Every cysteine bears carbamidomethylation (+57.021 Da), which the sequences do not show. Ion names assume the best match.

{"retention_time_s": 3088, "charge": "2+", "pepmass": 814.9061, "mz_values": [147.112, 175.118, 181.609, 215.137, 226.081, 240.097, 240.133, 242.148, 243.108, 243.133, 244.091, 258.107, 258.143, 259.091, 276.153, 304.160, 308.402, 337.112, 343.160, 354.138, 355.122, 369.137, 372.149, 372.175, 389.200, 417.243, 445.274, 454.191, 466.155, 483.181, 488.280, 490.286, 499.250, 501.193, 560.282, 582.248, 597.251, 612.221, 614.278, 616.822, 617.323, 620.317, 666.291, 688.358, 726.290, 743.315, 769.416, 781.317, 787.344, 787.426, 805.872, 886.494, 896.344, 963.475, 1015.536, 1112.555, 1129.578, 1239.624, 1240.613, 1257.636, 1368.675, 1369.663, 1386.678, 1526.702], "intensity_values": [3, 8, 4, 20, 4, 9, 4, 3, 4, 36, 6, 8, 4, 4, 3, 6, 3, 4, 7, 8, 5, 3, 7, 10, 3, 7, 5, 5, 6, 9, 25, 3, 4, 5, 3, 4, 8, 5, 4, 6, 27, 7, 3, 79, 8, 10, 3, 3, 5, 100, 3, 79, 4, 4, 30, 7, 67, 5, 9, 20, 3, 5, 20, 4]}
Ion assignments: 787.426 y7 | 688.358 y6 | 886.494 y8 | 1129.578 y10 | 243.133 b2 | 1015.536 y9 | 617.323 y5 | 488.280 y4 | 215.137 a2 | 1386.678 y12 | 1257.636 y11 | 372.175 b3 | 743.315 b6 | 1240.613 y11-NH3 | 240.097 EQ-H2O internal | 726.290 b6-NH3 | 597.251 b5-NH3 | 258.107 EQ internal | 354.138 EQN-H2O internal | 175.118 y1 | 620.317 y11-H2O^2+ | 372.149 EQN internal | 417.243 y3 | 1112.555 y10-NH3 | 343.160 NEV internal | 304.160 y2 | 244.091 NE internal | 501.193 EEQN internal | 1369.663 y12-NH3 | 1239.624 y11-H2O | 614.278 b5 | 259.091 EE internal | 226.081 NE-H2O internal | 243.108 QN internal | 1368.675 y12-H2O | 769.416 y7-H2O
Candidate sequences:
* LEEQNEVVAEAIER (prob. 0.99)
Modifications: none; Elemental formula: C68H113N19O27; Monoisotopic mass: 1627.8053 Da; Error: -4.7 ppm; Matched intensity: 85%; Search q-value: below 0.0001; Order not fixed by the main ion series: L1-E2

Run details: The protease used was trypsin. The spectra come from Orbitrap Fusion Lumos, and fragmentation was by HCD.